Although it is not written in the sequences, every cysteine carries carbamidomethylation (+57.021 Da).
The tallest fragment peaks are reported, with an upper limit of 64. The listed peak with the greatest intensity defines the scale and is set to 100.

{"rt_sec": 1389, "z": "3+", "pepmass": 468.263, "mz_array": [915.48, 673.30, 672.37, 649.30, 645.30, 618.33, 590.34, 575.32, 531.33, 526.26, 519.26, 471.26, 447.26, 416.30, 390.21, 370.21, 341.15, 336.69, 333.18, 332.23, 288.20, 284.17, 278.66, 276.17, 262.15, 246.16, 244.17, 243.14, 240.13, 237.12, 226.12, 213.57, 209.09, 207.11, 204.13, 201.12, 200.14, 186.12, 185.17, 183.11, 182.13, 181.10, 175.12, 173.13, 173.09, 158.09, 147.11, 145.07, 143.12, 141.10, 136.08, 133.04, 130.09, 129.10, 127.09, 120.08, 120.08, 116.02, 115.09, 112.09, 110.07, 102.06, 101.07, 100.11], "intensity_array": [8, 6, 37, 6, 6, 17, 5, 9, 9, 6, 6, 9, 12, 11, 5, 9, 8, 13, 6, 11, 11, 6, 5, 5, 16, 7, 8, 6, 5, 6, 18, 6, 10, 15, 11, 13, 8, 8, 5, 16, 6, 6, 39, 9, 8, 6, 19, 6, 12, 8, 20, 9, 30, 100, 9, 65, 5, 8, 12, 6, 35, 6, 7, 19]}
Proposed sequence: NKEVFIPQDGKK
Posterior probability: 0.99
Other candidates: none found
Modified residues: none
Formula: C63H103N17O19
Theoretical neutral mass: 1401.7616 Da
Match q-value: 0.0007
Taxon: Homo sapiens
Annotated peaks:
- 147.11: y1+
- 332.23: y3+
- 447.26: y4+
- 575.32: y5+
- 672.37: y6+
- 336.69: y6++
- 243.14: b2+
- 471.26: b4+
- 618.33: b5+
- 129.10: y1-H2O+
- 130.09: y1-NH3+
- 226.12: b2-NH3+
- 341.15: int PQD
- 526.26: int PQDGK
- 101.07: imm Q
- 102.06: imm E
- 120.08: imm F

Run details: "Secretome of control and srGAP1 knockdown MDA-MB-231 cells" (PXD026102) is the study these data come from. The sample under study is from Homo sapiens. The sample: strain: MDA-MB-231; material: conditioned medium (secretome); health: breast cancer; time: 48 h conditioning. Digestion enzyme: trypsin. Spectra from Q Exactive HF.